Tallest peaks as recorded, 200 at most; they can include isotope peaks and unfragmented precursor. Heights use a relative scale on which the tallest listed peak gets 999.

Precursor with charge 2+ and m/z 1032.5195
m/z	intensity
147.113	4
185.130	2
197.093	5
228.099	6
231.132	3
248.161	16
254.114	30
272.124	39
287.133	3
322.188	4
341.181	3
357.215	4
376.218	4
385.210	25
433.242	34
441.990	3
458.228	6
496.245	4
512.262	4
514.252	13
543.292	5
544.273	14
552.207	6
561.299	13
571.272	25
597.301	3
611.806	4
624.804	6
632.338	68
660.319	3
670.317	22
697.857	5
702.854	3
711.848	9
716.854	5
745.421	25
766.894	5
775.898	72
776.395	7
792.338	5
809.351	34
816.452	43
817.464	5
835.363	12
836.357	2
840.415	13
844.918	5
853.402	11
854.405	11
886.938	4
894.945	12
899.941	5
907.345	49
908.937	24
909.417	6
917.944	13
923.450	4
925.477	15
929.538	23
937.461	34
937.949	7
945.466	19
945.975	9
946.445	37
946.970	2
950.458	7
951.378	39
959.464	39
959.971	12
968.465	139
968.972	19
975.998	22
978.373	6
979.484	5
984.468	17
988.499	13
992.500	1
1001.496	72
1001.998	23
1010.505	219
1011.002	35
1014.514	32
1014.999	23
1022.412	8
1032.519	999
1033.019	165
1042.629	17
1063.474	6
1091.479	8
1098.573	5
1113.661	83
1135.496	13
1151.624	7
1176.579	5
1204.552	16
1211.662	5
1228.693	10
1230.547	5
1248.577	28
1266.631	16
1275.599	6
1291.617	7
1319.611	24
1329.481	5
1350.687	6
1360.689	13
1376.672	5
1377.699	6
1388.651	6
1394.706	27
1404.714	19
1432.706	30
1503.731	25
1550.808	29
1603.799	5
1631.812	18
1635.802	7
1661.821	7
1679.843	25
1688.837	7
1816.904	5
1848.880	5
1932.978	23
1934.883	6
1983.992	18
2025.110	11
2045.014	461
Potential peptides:
1. AT[Phospho]GLEGVQDALLAIAQGQTK, 0.45
What each peak is: 1032.519 (p 2+), 1033.019 (p 2+ isotope), 1113.661 (y11), 632.338 (y6), 816.452 (y8), 951.378 (b9), 433.242 (y4), 1432.706 (b14), 1248.577 (b12), 1503.731 (b15), 745.421 (y7), 1319.611 (b13), 929.538 (y9), 1404.714 (a14), 1631.812 (b16), 1042.629 (y10), 248.161 (y2), 544.273 (y5-NH3), 561.299 (y5), 988.499 (y19-NH3 2+), 1135.496 (b11), 853.402 (b9-H3PO4), 854.405 (b9-H3PO4 isotope), 1228.693 (y12), 1022.412 (b10), 1688.837 (b17), 552.207 (b5), 1816.904 (b18), 1603.799 (a16), 543.292 (y5-H2O), 1211.662 (y12-NH3), 147.113 (y1), 376.218 (y3), 287.133 (internal GQT), 231.132 (y2-NH3)

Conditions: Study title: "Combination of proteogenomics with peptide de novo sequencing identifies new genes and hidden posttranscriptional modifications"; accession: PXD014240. Source organism: Sordaria macrospora. Sample details: strain: R19027 (wild type); genotype: wild type; genome: PRJNA391581; material: mycelium; time: 7 days; medium: BMM liquid medium; method: trypsin digestion, pH 8. The protease here was trypsin.